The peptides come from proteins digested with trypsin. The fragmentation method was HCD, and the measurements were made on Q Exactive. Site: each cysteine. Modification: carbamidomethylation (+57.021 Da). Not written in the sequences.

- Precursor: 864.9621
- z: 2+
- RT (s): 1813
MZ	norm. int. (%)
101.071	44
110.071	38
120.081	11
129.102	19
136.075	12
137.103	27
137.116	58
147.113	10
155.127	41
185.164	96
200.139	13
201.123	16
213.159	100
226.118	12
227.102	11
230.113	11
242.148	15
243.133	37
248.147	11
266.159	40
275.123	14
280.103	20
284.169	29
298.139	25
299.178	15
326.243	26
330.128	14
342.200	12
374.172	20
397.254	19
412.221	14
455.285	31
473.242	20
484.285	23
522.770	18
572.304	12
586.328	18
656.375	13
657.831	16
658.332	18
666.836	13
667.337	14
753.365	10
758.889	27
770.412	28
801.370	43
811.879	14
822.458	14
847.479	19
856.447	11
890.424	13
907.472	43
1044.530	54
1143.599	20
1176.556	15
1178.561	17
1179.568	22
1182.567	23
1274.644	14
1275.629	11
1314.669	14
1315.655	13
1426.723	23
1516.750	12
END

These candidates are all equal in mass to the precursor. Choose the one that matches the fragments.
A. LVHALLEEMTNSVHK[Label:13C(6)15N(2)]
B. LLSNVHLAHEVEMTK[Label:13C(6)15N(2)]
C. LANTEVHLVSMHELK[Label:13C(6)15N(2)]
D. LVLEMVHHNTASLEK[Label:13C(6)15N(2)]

D fits best. Count the b and y ions that match: 4 for A, 1 for B, 3 for C and 20 for D.

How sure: 99%
Peak assignments: 110.071 is immonium H, 137.116 is y1-H2O, 155.127 is y1, 185.164 is a2, 201.123 is internal-SL, 213.159 is b2, 243.133 is internal-LE, 266.159 is y2-H2O, 275.123 is internal-HH, 284.169 is y2, 326.243 is b3, 342.200 is internal-VLE, 374.172 is internal-LEM, 397.254 is y3, 455.285 is b4, 473.242 is internal-VLEM, 484.285 is y4, 522.770 is y9 2+, 572.304 is y10 2+, 586.328 is b5, 656.375 is y6, 657.831 is b12-H2O 2+, 658.332 is b12-NH3 2+, 666.836 is b12 2+, 667.337 is b12 2+ 13C, 758.889 is y13 2+, 770.412 is y7, 822.458 is b7, 856.447 is precursor-NH3 2+, 907.472 is y8, 1044.530 is y9, 1143.599 is y10, 1274.644 is y11, 1314.669 is b12-H2O, 1315.655 is b12-NH3, 1516.750 is y13